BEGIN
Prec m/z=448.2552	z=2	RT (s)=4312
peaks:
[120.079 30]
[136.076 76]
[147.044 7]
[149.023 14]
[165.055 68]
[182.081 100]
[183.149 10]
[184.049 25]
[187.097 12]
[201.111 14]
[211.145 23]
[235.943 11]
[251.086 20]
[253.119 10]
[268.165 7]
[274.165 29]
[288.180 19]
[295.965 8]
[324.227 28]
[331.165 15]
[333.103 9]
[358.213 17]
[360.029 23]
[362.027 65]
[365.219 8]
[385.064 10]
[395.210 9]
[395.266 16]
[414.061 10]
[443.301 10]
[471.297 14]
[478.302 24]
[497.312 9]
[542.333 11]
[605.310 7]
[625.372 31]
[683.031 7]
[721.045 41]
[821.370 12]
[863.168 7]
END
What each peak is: 182.08 is y(1), 136.08 is imm. Y, 625.37 is b(6)-H2O, 120.08 is imm. F, 324.23 is int. PLL, 358.21 is b(3), 395.27 is int. PLLA, 471.30 is b(4), 542.33 is b(5), 253.12 is y(2), 443.30 is a(4)
Best match: FPLLATAY - 0.90
Theoretical neutral mass: 894.4851 Da; Bonds covered: 5 of 7; Taxon: Homo sapiens; Residues whose order the peaks leave open: F1-L3

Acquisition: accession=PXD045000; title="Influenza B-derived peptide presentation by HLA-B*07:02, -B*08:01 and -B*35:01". The sample comes from Homo sapiens. Sample conditions: strain: C1R.B*35:01; material: B-lymphoblastoid cells; genotype: transfected with HLA-B*35:01; treatment: uninfected; extract: HLA class I peptides immunopurified with W6/32 antibody; fraction: pool 2. No protease was used to prepare these peptides. Data were collected on Q Exactive.